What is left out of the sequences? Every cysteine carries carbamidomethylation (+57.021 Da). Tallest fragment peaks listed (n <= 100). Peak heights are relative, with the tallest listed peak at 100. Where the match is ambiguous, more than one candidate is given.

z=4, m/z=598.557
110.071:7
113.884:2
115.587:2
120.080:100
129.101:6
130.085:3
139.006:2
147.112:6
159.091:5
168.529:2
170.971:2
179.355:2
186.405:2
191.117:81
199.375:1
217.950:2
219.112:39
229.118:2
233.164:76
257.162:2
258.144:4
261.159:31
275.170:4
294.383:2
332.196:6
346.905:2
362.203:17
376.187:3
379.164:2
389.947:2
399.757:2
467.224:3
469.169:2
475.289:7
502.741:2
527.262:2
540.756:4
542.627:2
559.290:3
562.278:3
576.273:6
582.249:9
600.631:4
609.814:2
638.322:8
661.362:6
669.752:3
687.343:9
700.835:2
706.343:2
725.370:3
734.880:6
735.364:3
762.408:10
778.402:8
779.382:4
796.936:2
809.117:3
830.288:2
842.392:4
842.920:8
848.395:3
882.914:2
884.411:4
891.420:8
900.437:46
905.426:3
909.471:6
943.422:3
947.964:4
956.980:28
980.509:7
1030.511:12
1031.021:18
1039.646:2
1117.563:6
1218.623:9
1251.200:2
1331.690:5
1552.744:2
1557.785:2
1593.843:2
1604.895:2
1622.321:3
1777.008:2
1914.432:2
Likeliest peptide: AFIFIDESHITHAFTWLSQK [very high, 99%]
Chemical formula: C114H163N27O30; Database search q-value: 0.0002; Neutral mass: 2390.199 Da; Stretches of unproven order: A1-F2
Peak assignments: immonium H (110.071), immonium F (120.080), y1-H2O (129.101), y1-NH3 (130.085), y1 (147.112), immonium W (159.091), a2 (191.117), b2 (219.112), internal ID (229.118), internal FI-CO (233.164), y2-H2O (257.162), y2-NH3 (258.144), internal FI (261.159), y2 (275.170), b3 (332.196), y3 (362.203), internal FID (376.187), internal ESHI (467.224), internal DESH (469.169), y4 (475.289), y9++ (559.290), y14+++ (562.278), y15+++ (600.631), y10++ (609.814), y16+++ (638.322), y5 (661.362), y17+++ (687.343), b12++ (706.343), y12++ (734.880), y6 (762.408), y13++ (778.402), y14++ (842.920), y15-H2O++ (891.420), y15++ (900.437), b8-H2O (905.426), y7 (909.471), y16-H2O++ (947.964), y16++ (956.980), y8 (980.509), y17++ (1030.511), y17++ 13C (1031.021), y9 (1117.563), y10 (1218.623), y11 (1331.690)

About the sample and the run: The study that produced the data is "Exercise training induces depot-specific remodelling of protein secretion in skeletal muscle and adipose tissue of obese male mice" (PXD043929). The analysed material came from Mus musculus. Sample conditions: material: visceral (epididymal) adipose tissue explant secretome; treatment: exercise training; health: obese; medium: EX-CELL 325 PF CHO serum-free medium. The protease used was trypsin.